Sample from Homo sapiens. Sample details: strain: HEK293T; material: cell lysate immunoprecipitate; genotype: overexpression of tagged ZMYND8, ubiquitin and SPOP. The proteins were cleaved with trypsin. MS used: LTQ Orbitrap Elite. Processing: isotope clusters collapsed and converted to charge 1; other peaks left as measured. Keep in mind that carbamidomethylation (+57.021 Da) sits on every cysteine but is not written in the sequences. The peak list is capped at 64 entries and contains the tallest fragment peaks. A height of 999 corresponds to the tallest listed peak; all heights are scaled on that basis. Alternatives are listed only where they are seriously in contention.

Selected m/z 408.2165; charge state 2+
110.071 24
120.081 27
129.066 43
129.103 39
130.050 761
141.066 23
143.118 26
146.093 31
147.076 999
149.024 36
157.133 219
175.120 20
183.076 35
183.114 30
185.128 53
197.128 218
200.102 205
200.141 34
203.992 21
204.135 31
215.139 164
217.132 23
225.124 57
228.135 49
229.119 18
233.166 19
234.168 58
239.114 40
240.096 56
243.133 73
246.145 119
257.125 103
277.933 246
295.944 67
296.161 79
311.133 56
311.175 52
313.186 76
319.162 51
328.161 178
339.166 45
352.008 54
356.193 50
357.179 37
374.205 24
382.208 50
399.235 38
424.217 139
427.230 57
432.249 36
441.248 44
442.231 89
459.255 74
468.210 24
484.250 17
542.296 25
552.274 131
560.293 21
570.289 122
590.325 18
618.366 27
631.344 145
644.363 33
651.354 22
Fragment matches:
147.076 → y1+
130.050 → y1-NH3+
157.133 → internal-LA-CO
200.102 → internal-AQ
328.161 → internal-AQQ
215.139 → a2+
424.217 → b4-H2O+
552.274 → b5-H2O+
570.289 → b5+
246.145 → y2+
257.125 → internal-QQ
442.231 → b4+
296.161 → b3-H2O+
313.186 → internal-LAQ
243.133 → b2+
225.124 → b2-H2O+
427.230 → internal-AQQV
185.128 → internal-LA
356.193 → y3-H2O+
228.135 → y2-H2O+
441.248 → internal-LAQQ
129.066 → y1-H2O+
357.179 → y3-NH3+
542.296 → a5+
374.205 → y3+
651.354 → b6-H2O+
229.119 → y2-NH3+
484.250 → y4-H2O+
Call: ELAQQVQ 90%
Elemental formula: C34H58N10O13; Explained intensity: 68%; Bonds covered: 4 of 6; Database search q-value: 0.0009; Observed mass: 814.418 Da; Termini: one end was not made by the enzyme